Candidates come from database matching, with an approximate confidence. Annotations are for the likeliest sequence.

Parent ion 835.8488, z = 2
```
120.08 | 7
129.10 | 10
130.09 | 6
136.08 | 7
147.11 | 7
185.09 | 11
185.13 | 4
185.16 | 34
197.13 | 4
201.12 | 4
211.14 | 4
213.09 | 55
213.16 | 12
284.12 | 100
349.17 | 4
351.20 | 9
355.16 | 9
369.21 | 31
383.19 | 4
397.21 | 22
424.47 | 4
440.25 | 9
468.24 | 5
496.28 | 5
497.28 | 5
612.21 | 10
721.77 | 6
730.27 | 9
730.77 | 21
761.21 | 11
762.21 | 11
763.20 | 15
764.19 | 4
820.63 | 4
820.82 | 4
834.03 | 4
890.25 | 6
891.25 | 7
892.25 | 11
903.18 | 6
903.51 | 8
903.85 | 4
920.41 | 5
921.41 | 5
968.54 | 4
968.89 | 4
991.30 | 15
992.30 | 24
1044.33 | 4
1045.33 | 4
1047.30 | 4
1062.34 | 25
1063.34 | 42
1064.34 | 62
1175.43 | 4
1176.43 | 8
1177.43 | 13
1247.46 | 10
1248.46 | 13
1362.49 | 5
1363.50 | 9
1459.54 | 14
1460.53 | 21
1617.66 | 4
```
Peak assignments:
- y1-H2O, 129.10
- y1-NH3, 130.09
- y1, 147.11
- a2, 185.16
- b2, 213.16
- y3, 349.17
- b5, 496.28
- y6, 612.21
- y7, 761.21
- y8, 890.25
- y9, 991.30
- y10-H2O, 1044.33
- y10-H2O isotope, 1045.33
- y10, 1062.34
Interpretation: VLPDAIATEC(mmts)GGC(mmts)SDK (0.99)
Calculated monoisotopic mass: 1669.6820 Da; Error: +0.6 ppm; Matched intensity: 19%; Neutral mass: 1669.683 Da; Residues the ladder does not order: V1-L2, P3-A5, G11-C13, S14-D15

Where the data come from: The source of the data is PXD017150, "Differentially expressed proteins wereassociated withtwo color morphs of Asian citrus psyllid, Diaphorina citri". Sampled organism(s): Diaphorina citri. Proteolysis was carried out with trypsin. The mass spectrometer was Q Exactive.